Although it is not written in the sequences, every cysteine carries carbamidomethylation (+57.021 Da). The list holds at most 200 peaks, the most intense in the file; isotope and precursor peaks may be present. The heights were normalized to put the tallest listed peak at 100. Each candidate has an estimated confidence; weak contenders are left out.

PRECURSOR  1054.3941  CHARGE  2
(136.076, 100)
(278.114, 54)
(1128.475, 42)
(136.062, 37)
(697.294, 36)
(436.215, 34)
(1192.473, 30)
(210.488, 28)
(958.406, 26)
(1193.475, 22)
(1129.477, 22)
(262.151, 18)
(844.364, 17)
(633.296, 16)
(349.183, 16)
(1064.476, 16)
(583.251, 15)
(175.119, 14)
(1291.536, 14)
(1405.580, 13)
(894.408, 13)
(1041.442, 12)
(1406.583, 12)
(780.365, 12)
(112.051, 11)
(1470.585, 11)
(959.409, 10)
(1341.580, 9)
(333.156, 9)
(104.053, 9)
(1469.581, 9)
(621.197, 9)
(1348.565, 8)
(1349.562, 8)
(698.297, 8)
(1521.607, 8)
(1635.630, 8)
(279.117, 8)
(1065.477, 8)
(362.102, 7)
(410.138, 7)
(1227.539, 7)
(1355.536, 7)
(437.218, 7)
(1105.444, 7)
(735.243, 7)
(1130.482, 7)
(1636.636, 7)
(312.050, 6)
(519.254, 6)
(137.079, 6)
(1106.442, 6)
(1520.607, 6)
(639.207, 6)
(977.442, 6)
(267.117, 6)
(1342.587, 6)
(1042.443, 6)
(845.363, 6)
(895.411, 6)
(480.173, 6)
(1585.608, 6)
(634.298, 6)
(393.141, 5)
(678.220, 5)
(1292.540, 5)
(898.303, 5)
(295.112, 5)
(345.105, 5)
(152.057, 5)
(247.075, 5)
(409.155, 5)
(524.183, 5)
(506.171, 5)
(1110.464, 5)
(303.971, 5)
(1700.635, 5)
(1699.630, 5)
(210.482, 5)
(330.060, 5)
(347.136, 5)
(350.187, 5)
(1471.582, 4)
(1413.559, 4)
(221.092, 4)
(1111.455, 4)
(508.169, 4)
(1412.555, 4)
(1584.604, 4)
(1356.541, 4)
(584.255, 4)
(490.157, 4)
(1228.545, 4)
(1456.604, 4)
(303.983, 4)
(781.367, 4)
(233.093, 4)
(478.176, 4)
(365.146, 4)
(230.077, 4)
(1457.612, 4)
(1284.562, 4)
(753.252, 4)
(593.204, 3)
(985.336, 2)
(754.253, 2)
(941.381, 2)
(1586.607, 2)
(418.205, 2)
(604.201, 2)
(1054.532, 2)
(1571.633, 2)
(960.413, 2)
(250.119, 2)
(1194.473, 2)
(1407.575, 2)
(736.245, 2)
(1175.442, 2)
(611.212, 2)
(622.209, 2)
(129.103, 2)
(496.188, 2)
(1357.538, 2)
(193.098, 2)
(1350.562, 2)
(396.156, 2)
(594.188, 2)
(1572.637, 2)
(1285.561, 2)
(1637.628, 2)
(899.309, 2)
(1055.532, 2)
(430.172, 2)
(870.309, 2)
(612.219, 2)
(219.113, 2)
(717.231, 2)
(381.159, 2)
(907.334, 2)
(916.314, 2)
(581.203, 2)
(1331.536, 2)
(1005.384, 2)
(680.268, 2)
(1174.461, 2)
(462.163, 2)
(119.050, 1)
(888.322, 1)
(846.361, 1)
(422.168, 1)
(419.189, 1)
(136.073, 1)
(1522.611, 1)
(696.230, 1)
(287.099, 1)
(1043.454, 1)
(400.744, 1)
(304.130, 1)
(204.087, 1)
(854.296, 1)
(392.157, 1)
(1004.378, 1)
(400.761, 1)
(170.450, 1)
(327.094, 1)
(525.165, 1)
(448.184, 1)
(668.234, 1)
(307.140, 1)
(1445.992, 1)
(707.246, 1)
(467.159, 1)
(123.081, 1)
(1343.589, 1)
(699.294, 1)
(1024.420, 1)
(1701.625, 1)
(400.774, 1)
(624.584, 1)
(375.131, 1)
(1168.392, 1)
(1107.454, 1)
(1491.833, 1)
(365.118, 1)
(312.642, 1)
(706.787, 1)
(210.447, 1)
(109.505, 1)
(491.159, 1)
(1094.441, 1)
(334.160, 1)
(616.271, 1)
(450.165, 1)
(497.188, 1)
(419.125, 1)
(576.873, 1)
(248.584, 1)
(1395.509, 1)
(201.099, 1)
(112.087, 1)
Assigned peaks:
y1 +R 175.119
y2 +S 262.151
y3 +S 349.183
y4 +S 436.215
y5 +M(+15.99) 583.251
y6 +N 697.294
y7 +F 844.364
y8 +N 958.406
y9 +M(+15.99) 1105.444
y10 +S 1192.473
y11 +Y 1355.536
y12 +G 1412.555
y12 2+ 706.787
y13 +G 1469.581
y14 +D 1584.604
y15 +D 1699.630
b3 +GGY 278.114
b4 +M 409.155
b5 +D 524.183
b6 +D 639.207
b7 +G 696.230
b8 +G 753.252
b9 +Y 916.314
y4-H2O 418.205
y4-NH3 419.189
y5-CH4SO 519.254
y6-CH4SO 633.296
y6-NH3 680.268
y7-CH4SO 780.365
y8-CH4SO 894.408
y8-NH3 941.381
y9-CH4SO 1041.442
y10-CH4SO 1128.475
y10-H2O 1174.461
y10-NH3 1175.442
y11-CH4SO 1291.536
y12-CH4SO 1348.565
y13-CH4SO 1405.580
y14-CH4SO 1520.607
y15-CH4SO 1635.630
y16-NH3 2+ 907.334
b5-H2O 506.171
b6-H2O 621.197
b7-H2O 678.220
b8-H2O 735.243
b9-H2O 898.303
b10-H2O 985.336
a3 250.119
a4 381.159
a5 496.188
a6 611.212
a7 668.234
a9 888.322
int(GY-CO) 193.098
int(GY) 221.092
int(DGG) 230.077
int(MD) 247.075
int(YM-CO) 267.117
int(YM) 295.112
int(DDGG) 345.105
int(MDD) 362.102
int(GGYS) 365.146
int(DGGY) 393.141
int(YMD) 410.138
int(MDDG) 419.125
int(GYMD) 467.159
int(YMDD) 525.165
imm(M) 104.053
imm(R-NH3) 112.087
imm(Y) 136.076
imm(Y) isotope 137.079
b3 isotope 279.117
y3 isotope 350.187
y4 isotope 437.218
a5 isotope 497.188
y5 isotope 584.255
y6-CH4SO isotope 634.298
y6 isotope 698.297
y6 2nd isotope 699.294
b8-H2O isotope 736.245
b8 isotope 754.253
y7-CH4SO isotope 781.367
y7 isotope 845.363
y7 2nd isotope 846.361
y8-CH4SO isotope 895.411
b9-H2O isotope 899.309
y8 isotope 959.409
y8 2nd isotope 960.413
y9-CH4SO isotope 1042.443
y9-CH4SO 2nd isotope 1043.454
y9 isotope 1106.442
y9 2nd isotope 1107.454
y10-CH4SO isotope 1129.477
y10-CH4SO 2nd isotope 1130.482
y10 isotope 1193.475
y10 2nd isotope 1194.473
y11-CH4SO isotope 1292.540
y12-CH4SO isotope 1349.562
y12-CH4SO 2nd isotope 1350.562
y11 isotope 1356.541
y11 2nd isotope 1357.538
y13-CH4SO isotope 1406.583
y13-CH4SO 2nd isotope 1407.575
y12 isotope 1413.559
y13 isotope 1470.585
y13 2nd isotope 1471.582
y14-CH4SO isotope 1521.607
y14-CH4SO 2nd isotope 1522.611
y14 isotope 1585.608
y14 2nd isotope 1586.607
y15-CH4SO isotope 1636.636
y15-CH4SO 2nd isotope 1637.628
y15 isotope 1700.635
y15 2nd isotope 1701.625
Peptide candidates:
1. GGYMDDGGYSM(+15.99)NFNM(+15.99)SSSR, probability 99%
Error: +0.9 ppm; Cleavages seen: 16 of 18

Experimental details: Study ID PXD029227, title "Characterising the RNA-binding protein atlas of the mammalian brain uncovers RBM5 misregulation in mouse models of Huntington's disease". Taxon: Mus musculus. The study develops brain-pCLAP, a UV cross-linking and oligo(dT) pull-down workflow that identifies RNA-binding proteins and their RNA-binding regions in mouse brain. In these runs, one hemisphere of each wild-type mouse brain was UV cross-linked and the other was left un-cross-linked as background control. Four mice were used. The sample: material: brain hemisphere dissociated cells; genotype: wild type (R6/2 littermate); treatment: UV cross-linked (254 nm); extract: oligo(dT) pull-down of RNA-bound peptides; method: Q Exactive HF, C18 nanoLC, DDA. Enzyme used for proteolysis: trypsin. Spectra were acquired by HCD fragmentation.